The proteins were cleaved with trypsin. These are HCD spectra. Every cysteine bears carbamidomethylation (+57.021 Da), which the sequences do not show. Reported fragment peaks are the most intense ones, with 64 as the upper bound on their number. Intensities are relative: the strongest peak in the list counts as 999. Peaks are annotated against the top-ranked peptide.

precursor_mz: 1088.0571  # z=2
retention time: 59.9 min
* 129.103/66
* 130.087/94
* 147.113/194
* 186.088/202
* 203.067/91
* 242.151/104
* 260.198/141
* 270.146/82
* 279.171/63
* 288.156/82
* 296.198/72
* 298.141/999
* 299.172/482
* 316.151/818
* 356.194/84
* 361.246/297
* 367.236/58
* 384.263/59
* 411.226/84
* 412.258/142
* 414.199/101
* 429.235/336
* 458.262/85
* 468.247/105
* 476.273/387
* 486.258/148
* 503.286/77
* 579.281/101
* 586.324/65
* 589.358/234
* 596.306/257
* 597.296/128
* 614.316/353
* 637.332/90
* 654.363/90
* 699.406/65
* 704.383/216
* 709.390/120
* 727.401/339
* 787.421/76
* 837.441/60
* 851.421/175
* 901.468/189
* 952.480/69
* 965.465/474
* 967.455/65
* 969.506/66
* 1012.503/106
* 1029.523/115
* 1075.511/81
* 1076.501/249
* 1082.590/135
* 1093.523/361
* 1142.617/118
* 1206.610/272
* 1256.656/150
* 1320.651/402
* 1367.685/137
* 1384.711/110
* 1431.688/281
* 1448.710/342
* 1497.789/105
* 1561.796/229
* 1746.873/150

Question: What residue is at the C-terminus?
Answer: Lysine, symbol K.

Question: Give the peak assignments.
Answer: 129.103 y(1)-H2O+, 130.087 y(1)-NH3+, 147.113 y(1)+, 186.088 GQ internal, 203.067 b(2)+, 242.151 QI internal, 260.198 y(2)+, 288.156 a(3)+, 298.141 b(3)-H2O+, 299.172 LGQ internal, 316.151 b(3)+, 356.194 IQN internal, 361.246 y(3)+, 411.226 b(4)-H2O+, 412.258 ILGQ internal, 429.235 b(4)+, 458.262 y(4)-H2O+, 468.247 b(5)-H2O+, 476.273 y(4)+, 486.258 b(5)+, 586.324 a(6)+, 589.358 y(5)+, 596.306 b(6)-H2O+, 614.316 b(6)+, 699.406 a(7)+, 704.383 y(6)+, 709.390 b(7)-H2O+, 727.401 b(7)+, 787.421 y(7)-CH4SO+, 851.421 y(7)+, 901.468 y(8)-CH4SO+, 952.480 b(9)-NH3+, 965.465 y(8)+, 969.506 b(9)+, 1029.523 y(9)-CH4SO+, 1075.511 y(9)-H2O+, 1076.501 y(9)-NH3+, 1082.590 b(10)+, 1093.523 y(9)+, 1142.617 y(10)-CH4SO+, 1206.610 y(10)+, 1256.656 y(11)-CH4SO+, 1320.651 y(11)+, 1384.711 y(12)-CH4SO+, 1431.688 y(12)-NH3+, 1448.710 y(12)+, 1497.789 y(13)-CH4SO+, 1561.796 y(13)+, 1746.873 y(15)+

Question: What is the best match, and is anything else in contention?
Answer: DSILGQIQNLQNM[Oxidation]DLDTIK [0.99]